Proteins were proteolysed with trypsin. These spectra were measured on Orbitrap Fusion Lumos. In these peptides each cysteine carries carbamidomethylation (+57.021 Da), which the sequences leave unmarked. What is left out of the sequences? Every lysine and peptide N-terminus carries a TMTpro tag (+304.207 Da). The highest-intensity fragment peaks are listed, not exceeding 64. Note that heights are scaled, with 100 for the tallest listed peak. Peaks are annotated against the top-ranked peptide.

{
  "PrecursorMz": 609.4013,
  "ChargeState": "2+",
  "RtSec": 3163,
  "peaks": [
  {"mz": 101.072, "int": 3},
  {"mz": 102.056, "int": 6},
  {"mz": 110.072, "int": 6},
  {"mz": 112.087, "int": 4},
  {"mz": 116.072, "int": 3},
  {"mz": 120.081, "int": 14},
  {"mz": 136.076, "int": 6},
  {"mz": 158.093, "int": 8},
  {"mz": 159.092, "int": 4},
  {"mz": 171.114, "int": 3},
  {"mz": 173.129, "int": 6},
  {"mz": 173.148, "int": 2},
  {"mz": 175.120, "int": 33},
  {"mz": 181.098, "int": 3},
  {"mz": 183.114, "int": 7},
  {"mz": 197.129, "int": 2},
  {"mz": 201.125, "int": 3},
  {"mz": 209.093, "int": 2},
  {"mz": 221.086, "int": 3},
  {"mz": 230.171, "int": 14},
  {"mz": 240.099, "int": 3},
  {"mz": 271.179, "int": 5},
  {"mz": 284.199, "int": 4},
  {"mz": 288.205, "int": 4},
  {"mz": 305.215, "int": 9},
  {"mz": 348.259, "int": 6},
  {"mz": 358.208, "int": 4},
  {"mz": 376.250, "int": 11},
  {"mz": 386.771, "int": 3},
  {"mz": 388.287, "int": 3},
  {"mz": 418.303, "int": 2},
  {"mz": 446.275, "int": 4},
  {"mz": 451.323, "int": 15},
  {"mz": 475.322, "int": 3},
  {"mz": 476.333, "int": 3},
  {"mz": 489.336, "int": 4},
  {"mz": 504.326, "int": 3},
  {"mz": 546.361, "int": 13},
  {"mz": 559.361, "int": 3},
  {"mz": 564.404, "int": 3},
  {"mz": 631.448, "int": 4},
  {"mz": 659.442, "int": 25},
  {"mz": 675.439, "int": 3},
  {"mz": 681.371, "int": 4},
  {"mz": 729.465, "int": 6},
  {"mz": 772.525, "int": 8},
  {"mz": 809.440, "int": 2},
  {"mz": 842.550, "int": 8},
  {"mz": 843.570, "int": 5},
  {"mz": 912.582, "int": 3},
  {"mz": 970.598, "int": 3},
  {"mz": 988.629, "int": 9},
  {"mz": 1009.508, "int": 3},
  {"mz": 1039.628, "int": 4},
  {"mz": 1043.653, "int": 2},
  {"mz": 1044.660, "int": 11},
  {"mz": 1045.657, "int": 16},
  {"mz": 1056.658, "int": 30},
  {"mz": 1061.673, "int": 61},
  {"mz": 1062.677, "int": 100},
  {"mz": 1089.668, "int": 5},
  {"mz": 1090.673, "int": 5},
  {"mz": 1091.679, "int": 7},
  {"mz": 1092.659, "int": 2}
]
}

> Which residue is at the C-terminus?
Arginine, written R.

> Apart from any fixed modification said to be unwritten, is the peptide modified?
Negative.

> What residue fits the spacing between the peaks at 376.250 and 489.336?
The spacing of 113.086 matches leucine or isoleucine (L/I), whose residue mass is 113.084.

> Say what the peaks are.
175.120	y1
288.205	y2
446.275	y4
559.361	y5
729.465	y7
842.550	y8
376.250	b1
489.336	b2
546.361	b3
659.442	b4
772.525	b5
843.570	b6
158.093	y1-NH3
271.179	y2-NH3
358.208	y3-NH3
912.582	b7-H2O
348.259	a1
631.448	a4
284.199	int(LGL)
112.087	immonium R-NH3
305.215	cleaved tag

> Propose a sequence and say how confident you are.
ALGLLASLR (almost certain, 99%)